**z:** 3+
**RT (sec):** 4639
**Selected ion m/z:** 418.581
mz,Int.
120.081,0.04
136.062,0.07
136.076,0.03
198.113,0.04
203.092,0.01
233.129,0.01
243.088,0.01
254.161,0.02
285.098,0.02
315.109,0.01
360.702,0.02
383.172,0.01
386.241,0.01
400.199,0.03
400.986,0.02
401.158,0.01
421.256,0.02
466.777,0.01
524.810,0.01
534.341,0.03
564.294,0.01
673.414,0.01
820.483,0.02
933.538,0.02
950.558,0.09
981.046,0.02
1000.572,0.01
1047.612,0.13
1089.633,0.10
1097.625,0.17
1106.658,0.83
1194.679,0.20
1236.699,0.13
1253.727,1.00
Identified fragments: 421.256 is y3 +VRF, 534.341 is y4 +I, 1000.572 is y7 +YFR, 1097.625 is y8 +P, 254.161 is b2 +RP, 564.294 is b4 +YF, 360.702 is b5²⁺ +R, 466.777 is b7²⁺ +IV, 673.414 is y5-NH3, 820.483 is y6-NH3, 400.199 is b3-NH3, 1253.727 is precursor, 120.081 is immonium F, 136.076 is immonium Y
Sequences that fit:
1) RPYFRIVRF - high, 90%
Mods: none
Molecular formula: C61H92N18O11
Calculated monoisotopic mass: 1252.7193 Da
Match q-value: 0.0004
Protein: Transforming growth factor beta-2 proprotein (TGFB2, P61812)
Protein's organism: Homo sapiens
Measured neutral mass: 1252.721 Da
Stretches of unproven order: Y3-F4, R8-F9

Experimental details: Sample origin: Homo sapiens. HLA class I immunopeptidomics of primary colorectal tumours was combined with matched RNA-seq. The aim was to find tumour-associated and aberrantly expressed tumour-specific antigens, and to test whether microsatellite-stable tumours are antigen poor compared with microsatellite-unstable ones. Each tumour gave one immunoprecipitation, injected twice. Conditions of this sample: material: primary tumor tissue (colon); clinical group: colorectal adenocarcinoma; extract: HLA class I peptides (W6/32 immunoprecipitation). These are peptides measured without any protease digest. Tandem mass spectra were obtained on Orbitrap Ascend.